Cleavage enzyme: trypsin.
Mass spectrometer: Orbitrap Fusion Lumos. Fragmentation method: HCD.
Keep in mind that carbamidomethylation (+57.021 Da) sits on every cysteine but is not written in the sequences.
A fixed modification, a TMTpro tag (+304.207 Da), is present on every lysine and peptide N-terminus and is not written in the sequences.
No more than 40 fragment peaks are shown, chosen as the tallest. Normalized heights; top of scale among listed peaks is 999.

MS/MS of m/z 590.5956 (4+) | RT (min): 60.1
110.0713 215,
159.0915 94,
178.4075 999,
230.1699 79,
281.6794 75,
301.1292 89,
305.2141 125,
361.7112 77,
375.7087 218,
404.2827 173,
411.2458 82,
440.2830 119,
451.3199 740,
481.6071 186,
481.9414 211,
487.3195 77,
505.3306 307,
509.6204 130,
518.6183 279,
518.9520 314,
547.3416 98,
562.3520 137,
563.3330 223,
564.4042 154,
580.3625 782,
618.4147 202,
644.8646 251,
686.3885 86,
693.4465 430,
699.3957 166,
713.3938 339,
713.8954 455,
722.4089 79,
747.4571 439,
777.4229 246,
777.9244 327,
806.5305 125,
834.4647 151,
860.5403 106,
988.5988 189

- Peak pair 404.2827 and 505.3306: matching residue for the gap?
  Subtraction gives 101.0479, which matches the residue mass of threonine (T) (101.0477).

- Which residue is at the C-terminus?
  Lysine, symbol K.

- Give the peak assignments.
  - y1 +K, 451.3199
- y2 +E, 580.3625
- y3 +L, 693.4465
- y4 +L, 806.5305
- y8^2+, 686.3885
- b1 +V, 404.2827
- b2 +T, 505.3306
- b3 +L, 618.4147
- b4 +E, 747.4571
- b5 +L, 860.5403
- b6 +Q, 988.5988
- b7^2+ +H, 563.3330
- b8^2+ +Y, 644.8646
- b9^2+ +H, 713.3938
- b10^2+ +Q, 777.4229
- b10^3+, 518.6183
- y2-H2O, 562.3520
- y2-H2O^2+, 281.6794
- b2-H2O, 487.3195
- int(HY), 301.1292
- H immonium, 110.0713
- whole tag, 305.2141
- b10^3+ isotope, 518.9520
- b9^2+ isotope, 713.8954
- b10^2+ isotope, 777.9244

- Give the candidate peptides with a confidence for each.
  VTLELQHYHQLLEK
Reliability: 0.99

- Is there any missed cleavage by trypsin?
  None.

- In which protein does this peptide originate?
  Methionine--tRNA ligase, cytoplasmic (MARS1, P56192), residues 685 to 698.